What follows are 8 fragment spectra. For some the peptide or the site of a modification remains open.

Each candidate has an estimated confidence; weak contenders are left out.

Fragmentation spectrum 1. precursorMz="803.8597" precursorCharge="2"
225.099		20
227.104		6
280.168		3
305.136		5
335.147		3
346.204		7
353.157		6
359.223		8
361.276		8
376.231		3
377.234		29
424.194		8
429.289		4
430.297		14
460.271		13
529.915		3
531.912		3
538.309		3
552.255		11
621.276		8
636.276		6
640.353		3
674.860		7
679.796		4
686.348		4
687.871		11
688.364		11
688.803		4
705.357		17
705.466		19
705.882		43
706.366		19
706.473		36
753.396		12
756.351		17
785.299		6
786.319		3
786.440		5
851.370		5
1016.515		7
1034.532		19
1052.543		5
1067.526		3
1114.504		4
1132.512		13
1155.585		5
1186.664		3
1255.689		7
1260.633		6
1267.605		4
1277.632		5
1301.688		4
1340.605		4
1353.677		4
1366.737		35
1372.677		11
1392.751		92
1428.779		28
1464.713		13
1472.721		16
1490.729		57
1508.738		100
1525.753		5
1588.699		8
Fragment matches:
* 377.234 = y3 +PEK(+4.03)
* 756.351 = y6 +PTT(+79.97)
* 225.099 = b2 +HS
* 353.157 = b3 +Q
* 424.194 = b4 +A
* 552.255 = b5 +Q
* 851.370 = b7 +S(+79.97)K(+4.03)
* 359.223 = y3-H2O
* 460.271 = y4-H3PO4
* 686.348 = y12-H3PO4 2+
* 335.147 = b3-H2O
* 621.276 = b6-H3PO4
* 753.396 = b7-H3PO4
* 1132.512 = b10-H3PO4
Best candidate: HSQAQS(+79.97)K(+4.03)PTT(+79.97)PEK(+4.03), fairly confident
Precursor mass error: +0.5 ppm
Protein match: Brefeldin A-inhibited guanine nucleotide-exchange protein 2 (ARFGEF2, Q9Y6D5)

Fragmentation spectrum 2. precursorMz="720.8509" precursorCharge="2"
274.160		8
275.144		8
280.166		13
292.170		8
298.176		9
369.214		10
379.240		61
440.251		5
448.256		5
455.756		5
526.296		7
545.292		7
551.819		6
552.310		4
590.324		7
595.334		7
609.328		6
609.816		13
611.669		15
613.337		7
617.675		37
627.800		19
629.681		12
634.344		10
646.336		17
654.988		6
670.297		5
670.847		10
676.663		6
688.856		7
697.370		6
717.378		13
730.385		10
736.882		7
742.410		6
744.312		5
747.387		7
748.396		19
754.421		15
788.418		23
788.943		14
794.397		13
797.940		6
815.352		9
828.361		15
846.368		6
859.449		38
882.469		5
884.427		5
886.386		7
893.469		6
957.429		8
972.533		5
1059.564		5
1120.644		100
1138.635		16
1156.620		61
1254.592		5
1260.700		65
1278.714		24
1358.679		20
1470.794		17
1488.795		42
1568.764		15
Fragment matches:
* 744.312 = y6
* 815.352 = y7 +A
* 886.386 = y8 +A
* 957.429 = y9 +A
* 1254.592 = y12 +PSI
* 627.800 = y12 2+
* 545.292 = y5-H3PO4
* 646.336 = y6-H3PO4
* 717.378 = y7-H3PO4
* 788.418 = y8-H3PO4
* 859.449 = y9-H3PO4
* 972.533 = y10-H3PO4
* 1059.564 = y11-H3PO4
* 1156.620 = y12-H3PO4
* 280.166 = internal-PSI-H2O
* 298.176 = internal-PSI
* 369.214 = internal-PSIA
* 440.251 = internal-PSIAA
Best candidate: SVPSIAAATGTHS(+79.97)R(+6.02), tentative; else SVPSIAAATGT(+79.97)HSR(+6.02), tentative; else SVPSIAAAT(+79.97)GTHSR(+6.02), doubtful
Protein match: Angiomotin-like protein 1 (AMOTL1, Q8IY63)

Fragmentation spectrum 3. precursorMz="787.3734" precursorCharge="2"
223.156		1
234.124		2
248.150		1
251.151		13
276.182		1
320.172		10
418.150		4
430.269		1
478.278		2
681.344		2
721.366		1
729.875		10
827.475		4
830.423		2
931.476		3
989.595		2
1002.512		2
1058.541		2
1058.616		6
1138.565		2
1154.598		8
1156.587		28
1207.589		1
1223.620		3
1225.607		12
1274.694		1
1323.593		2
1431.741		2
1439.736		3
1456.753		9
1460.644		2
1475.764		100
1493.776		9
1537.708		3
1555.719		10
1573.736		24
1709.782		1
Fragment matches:
* 827.475 = y7
* 989.595 = y8 +R(+6.02)
* 1156.587 = y9 +S(+79.97)
* 418.150 = b4
* 1058.616 = y9-H3PO4
* 1138.565 = y9-H2O
* 1274.694 = y11-H3PO4
* 1573.736 = precursor
Best candidate: NSTDS(+79.97)R(+6.02)PVSVTYR(+6.02), leaning

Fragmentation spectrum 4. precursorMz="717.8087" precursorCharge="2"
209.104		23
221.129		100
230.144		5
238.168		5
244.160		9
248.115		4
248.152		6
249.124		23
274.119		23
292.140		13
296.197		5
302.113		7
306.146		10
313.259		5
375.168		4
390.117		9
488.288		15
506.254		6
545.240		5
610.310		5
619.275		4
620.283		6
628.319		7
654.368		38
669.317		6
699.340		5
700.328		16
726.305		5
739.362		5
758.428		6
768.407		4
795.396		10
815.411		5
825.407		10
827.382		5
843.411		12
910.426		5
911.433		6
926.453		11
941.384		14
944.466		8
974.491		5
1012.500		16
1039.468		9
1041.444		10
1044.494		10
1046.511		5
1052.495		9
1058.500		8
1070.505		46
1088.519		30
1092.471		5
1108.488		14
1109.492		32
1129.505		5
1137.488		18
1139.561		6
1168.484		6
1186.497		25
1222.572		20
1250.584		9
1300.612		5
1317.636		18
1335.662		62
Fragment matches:
* 238.168 = y2 +SK(+4.03)
* 726.305 = y6
* 941.384 = y8 +SQ
* 1186.497 = y11 +GST
* 249.124 = b2 +TF
* 306.146 = b3 +G
* 628.319 = y6-H3PO4
* 843.411 = y8-H3PO4
* 944.466 = y9-H3PO4
* 1088.519 = y11-H3PO4
* 1168.484 = y11-H2O
* 375.168 = b4-H2O
* 221.129 = a2
Best candidate: TFGSTSQS(+79.97)SSFSK(+4.03), doubtful; else TFGSTSQSS(+79.97)SFSK(+4.03), doubtful; else TFGSTSQSSS(+79.97)FSK(+4.03), doubtful; else TFGSTSQSSSFS(+79.97)K(+4.03), doubtful
Protein match: Zinc finger protein 644 (ZNF644, Q9H582)

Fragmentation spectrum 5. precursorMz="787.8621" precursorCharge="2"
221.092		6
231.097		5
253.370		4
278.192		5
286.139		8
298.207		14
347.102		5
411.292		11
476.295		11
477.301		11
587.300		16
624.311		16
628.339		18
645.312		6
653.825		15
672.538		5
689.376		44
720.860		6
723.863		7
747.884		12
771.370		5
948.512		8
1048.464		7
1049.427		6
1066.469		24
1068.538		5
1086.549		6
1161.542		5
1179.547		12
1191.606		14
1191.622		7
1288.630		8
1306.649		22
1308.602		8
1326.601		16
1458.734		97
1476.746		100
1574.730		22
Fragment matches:
* 298.207 = y2 +FK(+4.03)
* 411.292 = y3 +L
* 948.512 = y7
* 286.139 = b3 +AVD
* 1049.427 = b9
* 1191.606 = y10-H3PO4
* 1306.649 = y11-H3PO4
* 653.825 = y11-H3PO4 2+
* 1066.469 = b10-H3PO4
* 1179.547 = b11-H3PO4
* 1326.601 = b12-H3PO4
* 1574.730 = precursor
Best candidate: AVDSSS(+79.97)MR(+6.02)EDLFK(+4.03), tentative; else AVDS(+79.97)SSMR(+6.02)EDLFK(+4.03), doubtful; else AVDSS(+79.97)SMR(+6.02)EDLFK(+4.03), doubtful
Protein match: Transcription elongation regulator 1 (TCERG1, O14776)

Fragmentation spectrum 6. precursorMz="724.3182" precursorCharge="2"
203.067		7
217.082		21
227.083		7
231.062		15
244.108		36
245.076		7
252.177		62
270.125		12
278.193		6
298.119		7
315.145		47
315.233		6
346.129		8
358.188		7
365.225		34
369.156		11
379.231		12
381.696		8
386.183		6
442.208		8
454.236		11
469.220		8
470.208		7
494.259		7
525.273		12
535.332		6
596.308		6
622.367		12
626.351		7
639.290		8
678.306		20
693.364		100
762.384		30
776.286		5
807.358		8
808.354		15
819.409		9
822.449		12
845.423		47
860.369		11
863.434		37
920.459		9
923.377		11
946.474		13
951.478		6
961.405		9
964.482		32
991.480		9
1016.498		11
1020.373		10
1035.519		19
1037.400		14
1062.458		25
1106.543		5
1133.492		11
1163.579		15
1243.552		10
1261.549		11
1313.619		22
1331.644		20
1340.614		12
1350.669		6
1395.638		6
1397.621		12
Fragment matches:
* 252.177 = y2 +AR(+6.02)
* 454.236 = y4 +SD
* 525.273 = y5 +A
* 596.308 = y6 +A
* 693.364 = y7 +P
* 860.369 = y8 +S(+79.97)
* 961.405 = y9 +T
* 1062.458 = y10 +T
* 1133.492 = y11 +A
* 1261.549 = y13 +GA
* 244.108 = b2 +WG
* 315.145 = b3 +A
* 386.183 = b4 +A
* 762.384 = y8-H3PO4
* 381.696 = y8-H3PO4 2+
* 863.434 = y9-H3PO4
* 964.482 = y10-H3PO4
* 1035.519 = y11-H3PO4
* 1163.579 = y13-H3PO4
* 1243.552 = y13-H2O
* 469.220 = b5-H2O
* 358.188 = a4
* 203.067 = internal-SD
Best candidate: WGAATTS(+79.97)PAASDAR(+6.02), confident
Precursor mass error: -1.2 ppm
Protein match: Poly(ADP-ribose) glycohydrolase (PARG, Q86W56)

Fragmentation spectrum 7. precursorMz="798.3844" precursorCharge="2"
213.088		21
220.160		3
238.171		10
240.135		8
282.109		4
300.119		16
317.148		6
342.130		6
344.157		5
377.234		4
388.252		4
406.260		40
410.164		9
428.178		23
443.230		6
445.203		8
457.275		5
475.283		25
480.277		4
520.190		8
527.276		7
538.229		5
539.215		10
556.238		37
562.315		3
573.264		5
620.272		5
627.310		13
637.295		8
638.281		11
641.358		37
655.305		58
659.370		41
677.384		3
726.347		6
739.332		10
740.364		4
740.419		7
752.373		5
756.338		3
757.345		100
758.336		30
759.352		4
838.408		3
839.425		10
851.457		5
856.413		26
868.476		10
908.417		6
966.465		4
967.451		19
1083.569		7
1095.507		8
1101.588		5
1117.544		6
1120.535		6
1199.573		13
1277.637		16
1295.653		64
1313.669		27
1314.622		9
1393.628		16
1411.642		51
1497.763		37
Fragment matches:
* 238.171 = y2 +SK(+4.03)
* 406.260 = y4 +PA
* 573.264 = y5 +S(+79.97)
* 757.345 = y7 +PS
* 856.413 = y8 +V
* 1199.573 = y11 +SQQ
* 1411.642 = y13 +PD
* 740.364 = b7
* 839.425 = b8 +V
* 220.160 = y2-H2O
* 388.252 = y4-H2O
* 475.283 = y5-H3PO4
* 556.238 = y5-NH3
* 562.315 = y6-H3PO4
* 659.370 = y7-H3PO4
* 739.332 = y7-H2O
* 838.408 = y8-H2O
* 966.465 = y9-H2O
* 967.451 = y9-NH3
* 1095.507 = y10-NH3
* 1101.588 = y11-H3PO4
* 1313.669 = y13-H3PO4
* 1393.628 = y13-H2O
* 213.088 = internal-PD
* 282.109 = internal-PDS-H2O
* 300.119 = internal-PDS
* 344.157 = internal-SQQ
* 428.178 = internal-PDSQ
* 655.305 = internal-PDSQQV
Best candidate: ALPDSQQVPSS(+79.97)PASK(+4.03), confident
Precursor mass error: +0.0 ppm
Protein match: Regulator of G-protein signaling 12 (RGS12, O14924)

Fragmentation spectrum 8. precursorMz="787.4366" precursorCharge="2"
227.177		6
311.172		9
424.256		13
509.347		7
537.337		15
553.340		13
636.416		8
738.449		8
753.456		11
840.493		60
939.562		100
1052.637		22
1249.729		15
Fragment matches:
* 553.340 = y5
* 753.456 = y7 +SI
* 840.493 = y8 +S
* 939.562 = y9 +V
* 1052.637 = y10 +I
* 227.177 = b2 +LI
* 1249.729 = y12-H3PO4
* 424.256 = b4-H3PO4
* 537.337 = b5-H3PO4
* 636.416 = b6-H3PO4
* 738.449 = precursor-H3PO4 2+
Best candidate: LIS(+79.97)QIVSSITASLR(+6.02), fairly confident
Precursor mass error: +0.2 ppm

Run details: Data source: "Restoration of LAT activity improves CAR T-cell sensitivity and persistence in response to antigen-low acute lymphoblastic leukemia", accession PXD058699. Sample: Homo sapiens. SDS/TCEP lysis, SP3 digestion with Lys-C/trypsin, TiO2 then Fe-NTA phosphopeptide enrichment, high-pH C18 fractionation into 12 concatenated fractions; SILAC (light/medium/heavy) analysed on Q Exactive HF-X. The enzyme used for digestion was trypsin. Instrument: Q Exactive HF-X. Where isotope peaks gave a fragment's charge, it was converted to its singly charged m/z.